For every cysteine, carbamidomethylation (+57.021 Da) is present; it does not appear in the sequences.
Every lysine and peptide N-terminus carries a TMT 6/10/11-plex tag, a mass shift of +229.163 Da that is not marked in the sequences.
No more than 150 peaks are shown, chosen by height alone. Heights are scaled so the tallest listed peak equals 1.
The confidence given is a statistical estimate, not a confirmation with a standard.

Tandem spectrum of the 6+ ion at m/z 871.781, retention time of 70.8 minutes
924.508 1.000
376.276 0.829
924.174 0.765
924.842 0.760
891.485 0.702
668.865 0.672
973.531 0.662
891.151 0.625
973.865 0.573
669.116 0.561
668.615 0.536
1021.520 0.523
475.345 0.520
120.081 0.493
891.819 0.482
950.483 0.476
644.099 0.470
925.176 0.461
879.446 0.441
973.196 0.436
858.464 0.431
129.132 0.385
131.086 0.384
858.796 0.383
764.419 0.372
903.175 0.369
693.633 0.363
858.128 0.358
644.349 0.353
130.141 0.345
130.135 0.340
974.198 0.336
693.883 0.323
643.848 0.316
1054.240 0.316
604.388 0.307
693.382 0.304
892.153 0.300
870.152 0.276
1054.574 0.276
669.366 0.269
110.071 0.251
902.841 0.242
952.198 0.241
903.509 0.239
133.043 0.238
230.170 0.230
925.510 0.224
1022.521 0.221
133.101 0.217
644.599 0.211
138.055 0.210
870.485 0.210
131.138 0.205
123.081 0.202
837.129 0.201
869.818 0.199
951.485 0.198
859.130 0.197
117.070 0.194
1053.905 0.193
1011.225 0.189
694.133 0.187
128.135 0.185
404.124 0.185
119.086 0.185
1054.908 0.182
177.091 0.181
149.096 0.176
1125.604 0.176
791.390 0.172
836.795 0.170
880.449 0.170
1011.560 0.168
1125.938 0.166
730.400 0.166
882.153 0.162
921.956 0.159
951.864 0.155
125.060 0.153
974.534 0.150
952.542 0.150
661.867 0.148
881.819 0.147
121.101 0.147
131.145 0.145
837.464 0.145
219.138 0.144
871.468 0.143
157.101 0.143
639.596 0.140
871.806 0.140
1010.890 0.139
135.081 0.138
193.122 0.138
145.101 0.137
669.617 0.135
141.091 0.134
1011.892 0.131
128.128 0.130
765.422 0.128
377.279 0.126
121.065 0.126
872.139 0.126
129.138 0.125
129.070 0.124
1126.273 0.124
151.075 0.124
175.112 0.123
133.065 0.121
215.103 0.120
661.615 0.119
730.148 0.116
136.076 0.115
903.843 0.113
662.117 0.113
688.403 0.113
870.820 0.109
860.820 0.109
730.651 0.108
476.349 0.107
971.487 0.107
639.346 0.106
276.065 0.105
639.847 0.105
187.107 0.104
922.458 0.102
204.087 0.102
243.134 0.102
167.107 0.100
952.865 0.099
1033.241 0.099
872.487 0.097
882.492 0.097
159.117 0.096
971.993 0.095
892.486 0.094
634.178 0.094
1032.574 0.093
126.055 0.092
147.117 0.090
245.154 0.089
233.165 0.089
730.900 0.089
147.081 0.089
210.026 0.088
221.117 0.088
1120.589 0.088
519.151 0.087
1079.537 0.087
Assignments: 376.276 -> y1 +K, 475.345 -> y2 +V, 604.388 -> y3 +E, 764.419 -> y4 +C, 879.446 -> y5 +D, 950.483 -> y6 +A, 1021.520 -> y7 +A, 1120.589 -> y8 +V, 688.403 -> b7++, 858.128 -> b15+++, 891.151 -> b16+++ +V, 924.174 -> b17+++ +V, 973.196 -> b18+++ +F, 1010.890 -> b19+++ +L, 1053.905 -> b20+++ +E, 404.124 -> internal-DCQ, 519.151 -> internal-DDCQ, 110.071 -> immonium H, 120.081 -> immonium F, 133.043 -> immonium C(cam), 136.076 -> immonium Y, 230.170 -> tag ion, 128.128 -> reporter, 128.135 -> reporter, 129.132 -> reporter, 129.138 -> reporter, 130.135 -> reporter, 130.141 -> reporter, 131.138 -> reporter, 131.145 -> reporter, 377.279 -> y1 iso1, 476.349 -> y2 iso1, 765.422 -> y4 iso1, 858.464 -> b15+++ iso1, 858.796 -> b15+++ iso2, 859.130 -> b15+++ iso3, 880.449 -> y5 iso1, 891.485 -> b16+++ iso1, 891.819 -> b16+++ iso2, 892.153 -> b16+++ iso3, 924.508 -> b17+++ iso1, 924.842 -> b17+++ iso2, 925.176 -> b17+++ iso3, 951.485 -> y6 iso1, 973.531 -> b18+++ iso1, 973.865 -> b18+++ iso2, 974.198 -> b18+++ iso3, 1011.225 -> b19+++ iso1, 1011.560 -> b19+++ iso2, 1011.892 -> b19+++ iso3, 1022.521 -> y7 iso1, 1054.240 -> b20+++ iso1, 1054.574 -> b20+++ iso2, 1054.908 -> b20+++ iso3
Interpretation: M[+15.9949]IKPFFHSLCDKYSNVVFLEVDVDDCQDVAADCEVK, probability 90%
Mods: oxidation on M1; Intensity explained: 52%; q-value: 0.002; Source protein: Thioredoxin (Txn, P10639); Precursor neutral mass: 5224.642 Da; Residues whose order the peaks leave open: M1-H7, S8-N15, V21-D28

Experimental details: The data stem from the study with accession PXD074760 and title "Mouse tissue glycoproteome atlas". The specimen is from Mus musculus. This study builds a tissue-resolved N-glycoproteome and proteome atlas of adult male and female C57BL/6N mice across 19 tissues to find sex-linked glycosylation differences. For each tissue, digests from five male and five female mice plus a pooled reference were TMT11plex-labelled, then analysed as HILIC-enriched glycopeptide and unenriched peptide fractions. The sample: strain: C57BL/6N; material: small intestine; extract: glycopeptide enriched (ZIC-HILIC); sex: 5 male and 5 female mice plus pooled reference in one TMT set. Digestion: trypsin. Spectra from Orbitrap Exploris 240, fragmentation method HCD.